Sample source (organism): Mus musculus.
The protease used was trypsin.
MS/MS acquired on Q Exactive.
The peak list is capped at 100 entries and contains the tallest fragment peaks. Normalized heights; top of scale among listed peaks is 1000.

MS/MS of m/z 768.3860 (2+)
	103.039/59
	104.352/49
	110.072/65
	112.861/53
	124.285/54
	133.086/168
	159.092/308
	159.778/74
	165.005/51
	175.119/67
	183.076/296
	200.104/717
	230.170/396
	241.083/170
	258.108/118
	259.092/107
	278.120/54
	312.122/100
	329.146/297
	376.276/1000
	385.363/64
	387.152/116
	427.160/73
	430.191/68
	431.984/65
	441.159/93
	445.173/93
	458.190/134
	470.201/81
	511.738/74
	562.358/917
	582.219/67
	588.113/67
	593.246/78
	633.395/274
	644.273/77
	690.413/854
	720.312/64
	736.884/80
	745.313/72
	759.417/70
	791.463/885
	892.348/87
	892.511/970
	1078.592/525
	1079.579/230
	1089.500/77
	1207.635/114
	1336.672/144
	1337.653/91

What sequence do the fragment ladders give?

For precursor m/z 768.3860 and charge 2+: neutral mass 1534.757 Da.

With water plus a proton (19.018) as the starting point, the y ladder from the C-terminus reads:
y1 376.276: +357.258 = K(+229.16)
y2 562.358: +186.082 = W
y3 633.395: +71.037 = A
y4 690.413: +57.018 = G
y5 791.463: +101.050 = T
y6 892.511: +101.048 = T
y7 1078.592: +186.081 = W
y8 1207.635: +129.043 = E
y9 1336.672: +129.037 = E
MH+ - last y ion: 199.09 = a gap (could be A + Q, in either order)

We read the b series from the N-terminus, starting from a proton (1.007):
b2 200.104: +199.097 = a gap (could be A + Q, in either order)
b3 329.146: +129.042 = E
b4 458.190: +129.044 = E
b5 644.273: +186.083 = W
b6 745.313: +101.040 = T

Result: {199.097}EEWTTGAWK(+229.16), incomplete where a mass is shown.

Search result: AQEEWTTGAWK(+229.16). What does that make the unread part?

- AQ: calculated 199.096, observed 199.097
The peptide's calculated mass is 1534.762 Da.

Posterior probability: 99%
Matched peaks: {"immonium W": 159.092, "b2-NH3": 183.076, "b2": 200.104, "tag ion": 230.170, "internal EE-H2O": 241.083, "internal QE": 258.108, "internal EE": 259.092, "b3-NH3": 312.122, "b3": 329.146, "y1": 376.276, "internal QEE": 387.152, "internal EEW-H2O": 427.160, "b4-NH3": 441.159, "internal EEW": 445.173, "b4": 458.190, "y2": 562.358, "y3": 633.395, "b5": 644.273, "y4": 690.413, "b6": 745.313, "y5": 791.463, "y6": 892.511, "y7": 1078.592, "y8": 1207.635, "y9": 1336.672}